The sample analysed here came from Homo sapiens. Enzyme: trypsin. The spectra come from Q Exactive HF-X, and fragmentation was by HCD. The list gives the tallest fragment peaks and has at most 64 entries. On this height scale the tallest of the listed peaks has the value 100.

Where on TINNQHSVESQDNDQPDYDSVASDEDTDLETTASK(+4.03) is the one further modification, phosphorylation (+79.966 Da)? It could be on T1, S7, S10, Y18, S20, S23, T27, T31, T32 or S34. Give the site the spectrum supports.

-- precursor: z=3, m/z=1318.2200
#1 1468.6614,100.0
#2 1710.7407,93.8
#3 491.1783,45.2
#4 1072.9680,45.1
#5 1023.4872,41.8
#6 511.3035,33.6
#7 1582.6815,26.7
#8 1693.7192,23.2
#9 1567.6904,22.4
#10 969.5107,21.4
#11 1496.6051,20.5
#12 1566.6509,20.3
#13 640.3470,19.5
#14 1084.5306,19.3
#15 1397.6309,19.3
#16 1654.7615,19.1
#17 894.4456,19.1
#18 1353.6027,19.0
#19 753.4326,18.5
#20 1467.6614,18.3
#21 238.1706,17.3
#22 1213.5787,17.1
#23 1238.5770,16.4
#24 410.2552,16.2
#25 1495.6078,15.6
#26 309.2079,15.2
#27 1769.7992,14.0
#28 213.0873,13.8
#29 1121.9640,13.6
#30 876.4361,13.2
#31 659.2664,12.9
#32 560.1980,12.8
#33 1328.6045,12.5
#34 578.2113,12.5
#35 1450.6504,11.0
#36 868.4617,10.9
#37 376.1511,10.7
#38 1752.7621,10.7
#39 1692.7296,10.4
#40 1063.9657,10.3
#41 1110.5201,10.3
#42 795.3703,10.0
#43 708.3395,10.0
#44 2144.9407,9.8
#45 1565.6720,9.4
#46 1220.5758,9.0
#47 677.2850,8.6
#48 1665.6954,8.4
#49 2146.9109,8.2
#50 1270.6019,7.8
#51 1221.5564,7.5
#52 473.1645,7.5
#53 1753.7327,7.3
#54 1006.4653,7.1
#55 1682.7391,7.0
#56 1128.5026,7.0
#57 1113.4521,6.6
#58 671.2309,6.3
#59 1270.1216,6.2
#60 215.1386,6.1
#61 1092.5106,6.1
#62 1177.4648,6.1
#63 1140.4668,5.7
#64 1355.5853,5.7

S23 is the site: TINNQHSVESQDNDQPDYDSVAS(+79.97)DEDTDLETTASK(+4.03). S23, not S20, is consistent with y13 at 1495.6078, y14 at 1566.6509 and y15 at 1665.6954. It is S23, and not T27, that fits y9 at 969.5107, y10 at 1084.5306 and y11 at 1213.5787. Supporting ion data: y13 at 1495.6078, y14 at 1566.6509 and y16 at 1752.7621. Fit: S23, not Y18.

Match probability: 99%
What each peak is: int PD at 213.09, b2 at 215.14, y2 at 238.17, y3 at 309.21, int PDY at 376.15, y4 at 410.26, int QDND at 473.16, int PDYD at 491.18, y5 at 511.30, int PDYDS at 578.21, y6 at 640.35, b6 at 708.34, y7 at 753.43, b7 at 795.37, y8 at 868.46, b8-H2O at 876.44, b8 at 894.45, y9 at 969.51, b9-NH3 at 1006.47, b9 at 1023.49, y20-H3PO4 2+ at 1072.97, y10 at 1084.53, b10-H2O at 1092.51, b10 at 1110.52, y20-NH3 2+ at 1113.45, y20 2+ at 1121.96, y21-NH3 2+ at 1177.46, y11 at 1213.58, b11-H2O at 1220.58, b11-NH3 at 1221.56, b11 at 1238.58, y12 at 1328.60, b12 at 1353.60, y13-H3PO4 at 1397.63, b13 at 1467.66, y14-H3PO4 at 1468.66, y13 at 1495.61, y13 isotope at 1496.61, b14-NH3 at 1565.67, y14 at 1566.65, b14 at 1582.68, y16-H3PO4 at 1654.76, y15 at 1665.70, a15 at 1682.74, b15-H2O at 1692.73, b15-NH3 at 1693.72, b15 at 1710.74, y16 at 1752.76, y17-H3PO4 at 1769.80, y20-H3PO4 at 2144.94